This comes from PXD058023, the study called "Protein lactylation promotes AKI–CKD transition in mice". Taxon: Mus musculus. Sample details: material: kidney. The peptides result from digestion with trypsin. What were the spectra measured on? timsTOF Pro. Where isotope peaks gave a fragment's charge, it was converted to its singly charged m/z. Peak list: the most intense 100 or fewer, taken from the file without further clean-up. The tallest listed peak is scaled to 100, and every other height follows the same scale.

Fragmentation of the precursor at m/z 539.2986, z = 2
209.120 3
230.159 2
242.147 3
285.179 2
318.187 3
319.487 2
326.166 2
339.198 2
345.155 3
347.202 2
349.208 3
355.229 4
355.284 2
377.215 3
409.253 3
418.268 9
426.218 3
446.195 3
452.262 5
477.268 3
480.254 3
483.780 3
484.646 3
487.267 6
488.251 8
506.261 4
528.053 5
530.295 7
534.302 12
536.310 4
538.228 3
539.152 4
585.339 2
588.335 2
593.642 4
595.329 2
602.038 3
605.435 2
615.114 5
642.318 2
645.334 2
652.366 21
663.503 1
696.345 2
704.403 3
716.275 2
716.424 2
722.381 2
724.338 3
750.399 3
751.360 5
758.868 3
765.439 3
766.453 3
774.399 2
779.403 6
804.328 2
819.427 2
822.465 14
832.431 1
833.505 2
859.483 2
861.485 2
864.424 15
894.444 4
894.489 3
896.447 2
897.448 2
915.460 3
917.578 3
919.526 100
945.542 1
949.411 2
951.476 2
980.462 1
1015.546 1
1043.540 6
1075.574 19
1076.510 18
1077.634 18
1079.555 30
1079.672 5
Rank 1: GTPGLSFGK[hydroxyisobutyryl]K (medium) / GTPGLSFGKK[hydroxyisobutyryl] (very low)
The peaks do not settle the modification site.
Protein: Isobutyryl-CoA dehydrogenase, mitochondrial (Acad8, Q9D7B6) | Protein positions: 221-230 | Protein's organism: Mus musculus
Identified fragments under the best match: 418.27 y3, 506.26 int(SFGK[hydroxyisobutyryl]), 530.30 precursor-H2O 2+, 642.32 b7-H2O, 652.37 y5, 765.44 y6, 822.47 y7, 919.53 y8